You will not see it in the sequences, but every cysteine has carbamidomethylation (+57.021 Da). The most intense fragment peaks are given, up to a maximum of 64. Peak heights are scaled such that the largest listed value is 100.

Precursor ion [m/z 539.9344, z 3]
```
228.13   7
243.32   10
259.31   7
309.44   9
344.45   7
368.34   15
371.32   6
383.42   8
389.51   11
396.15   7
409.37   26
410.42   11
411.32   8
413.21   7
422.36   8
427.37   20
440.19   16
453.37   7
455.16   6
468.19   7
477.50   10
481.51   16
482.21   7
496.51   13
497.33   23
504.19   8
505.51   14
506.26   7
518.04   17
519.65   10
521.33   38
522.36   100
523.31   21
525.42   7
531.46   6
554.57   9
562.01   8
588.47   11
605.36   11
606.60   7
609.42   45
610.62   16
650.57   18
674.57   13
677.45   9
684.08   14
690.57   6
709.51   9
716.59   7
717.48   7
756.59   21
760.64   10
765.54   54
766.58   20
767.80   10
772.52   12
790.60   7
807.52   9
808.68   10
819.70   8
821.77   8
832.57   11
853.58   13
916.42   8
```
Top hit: RPNPANDPM(ox)LSYAR (0.99)
Backbone bonds with an ion: 7 of 13
Residues the ladder does not order: R1-N3, P4-N6, Y12-R14
Fragment assignments: 765.54 b7 | 609.42 y5 | 409.37 y3 | 756.59 y6 | 427.37 y7++ | 766.58 b7 isotope | 650.57 b6 | 610.62 y5 isotope | 368.34 b3 | 505.51 b9++ | 853.58 y7 | 496.51 y4 or b9-H2O++ | 605.36 b11++ | 383.42 b7++ | 562.01 b10++

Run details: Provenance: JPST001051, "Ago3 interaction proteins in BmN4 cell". The sample originates from Bombyx mori. Digestion protease: trypsin. Precursors were fragmented using CID; instrument: LTQ Orbitrap Velos. The fragment scans are low resolution (about ±0.5 m/z).